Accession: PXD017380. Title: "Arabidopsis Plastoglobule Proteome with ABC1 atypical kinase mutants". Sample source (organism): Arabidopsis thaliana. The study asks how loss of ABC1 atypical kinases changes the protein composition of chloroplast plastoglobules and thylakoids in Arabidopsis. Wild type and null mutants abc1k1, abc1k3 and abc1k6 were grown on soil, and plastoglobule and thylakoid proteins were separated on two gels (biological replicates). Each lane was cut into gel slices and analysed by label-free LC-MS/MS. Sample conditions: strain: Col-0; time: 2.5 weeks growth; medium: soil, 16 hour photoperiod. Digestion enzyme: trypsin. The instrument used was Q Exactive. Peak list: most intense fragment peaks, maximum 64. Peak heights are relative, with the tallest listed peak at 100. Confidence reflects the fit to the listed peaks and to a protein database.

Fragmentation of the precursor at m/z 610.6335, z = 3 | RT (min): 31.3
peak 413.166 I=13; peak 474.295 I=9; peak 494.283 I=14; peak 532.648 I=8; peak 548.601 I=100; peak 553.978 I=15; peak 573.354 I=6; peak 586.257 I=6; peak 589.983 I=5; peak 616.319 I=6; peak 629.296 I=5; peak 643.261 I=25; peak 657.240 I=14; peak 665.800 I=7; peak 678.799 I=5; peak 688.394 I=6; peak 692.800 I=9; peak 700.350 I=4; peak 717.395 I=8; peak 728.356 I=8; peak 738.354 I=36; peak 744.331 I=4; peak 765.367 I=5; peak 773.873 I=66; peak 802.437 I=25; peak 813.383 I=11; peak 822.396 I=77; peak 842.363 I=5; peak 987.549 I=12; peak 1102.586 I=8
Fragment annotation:
474.295	y4
494.283	y9^2
548.601	y15^3
616.319	y11^2
657.240	internal PAEDEN(deam)
678.799	b13^2
688.394	y6
738.354	y13^2
765.367	y14-17^2
773.873	y14^2
802.437	y7
813.383	y15-18^2
822.396	y15^2
987.549	y9
1102.586	y10
Assignment: SVPAEDEN(deam)GKNDVDVLK, confident
PTMs: deamidation on N8 | Monoisotopic mass: 1828.8691 Da | Mass error: +5.3 ppm | Matched intensity: 75% | Bonds covered: 9 of 16 | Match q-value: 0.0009 | Observed mass: 1828.879 Da | Residues the ladder does not order: S1-V2, E5-D6, G9-K10, D12-V13, D14-K17